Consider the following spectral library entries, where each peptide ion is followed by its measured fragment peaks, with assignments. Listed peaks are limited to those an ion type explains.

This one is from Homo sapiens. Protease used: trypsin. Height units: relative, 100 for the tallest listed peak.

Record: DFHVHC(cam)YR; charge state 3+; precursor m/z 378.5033
120.081 100 immonium F
129.114 11 immonium R
136.076 52 immonium Y
158.093 13 y1-NH3
175.119 76 y1
235.107 34 a2
338.180 12 y2
400.160 14 b3
436.203 12 y6²⁺
498.213 40 y3
635.271 89 y4
734.341 27 y5
Confidence in the match: 99%

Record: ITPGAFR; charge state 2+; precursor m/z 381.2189
120.081 2 immonium F
127.087 1 int. PG-CO
155.082 2 int. PG
175.119 7 y1
187.144 18 a2
199.108 1 int. TP
215.140 9 b2
226.118 2 int. PGA
305.161 2 y2-NH3
373.188 2 int. PGAF
393.224 4 y3
450.246 33 y4
530.271 4 y5-NH3
547.298 100 y5
648.344 4 y6
Confidence in the match: 99%